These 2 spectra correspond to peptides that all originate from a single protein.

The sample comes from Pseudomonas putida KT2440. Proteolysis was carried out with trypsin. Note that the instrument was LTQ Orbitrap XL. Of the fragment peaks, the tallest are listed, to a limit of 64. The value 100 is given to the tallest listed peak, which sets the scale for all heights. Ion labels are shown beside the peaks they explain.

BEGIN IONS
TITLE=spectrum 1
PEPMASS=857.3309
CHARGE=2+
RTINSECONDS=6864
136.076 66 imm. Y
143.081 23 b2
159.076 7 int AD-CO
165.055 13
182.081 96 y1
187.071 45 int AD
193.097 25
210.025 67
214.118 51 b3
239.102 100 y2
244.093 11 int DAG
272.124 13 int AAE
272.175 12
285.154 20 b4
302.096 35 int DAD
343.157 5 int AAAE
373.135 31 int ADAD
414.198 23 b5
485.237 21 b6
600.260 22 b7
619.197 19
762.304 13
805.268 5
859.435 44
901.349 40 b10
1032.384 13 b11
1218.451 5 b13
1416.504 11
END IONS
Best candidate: AAAAEADADDMADADAGY, probability 0.99

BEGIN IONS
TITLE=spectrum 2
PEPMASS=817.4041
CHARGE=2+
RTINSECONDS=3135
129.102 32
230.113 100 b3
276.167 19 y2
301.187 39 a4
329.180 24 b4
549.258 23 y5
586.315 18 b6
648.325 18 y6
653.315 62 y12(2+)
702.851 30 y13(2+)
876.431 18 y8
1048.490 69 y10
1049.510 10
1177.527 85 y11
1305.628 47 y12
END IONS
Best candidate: TGAVKEGDEVVGSETR, probability 0.99

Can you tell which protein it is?
Protein RecA (recA, Q88ME4).

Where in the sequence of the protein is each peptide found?
TGAVKEGDEVVGSETR (227-242), AAAAEADADDMADADAGY (338-355).

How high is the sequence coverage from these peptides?
covered=34; length=355 residues; coverage=10%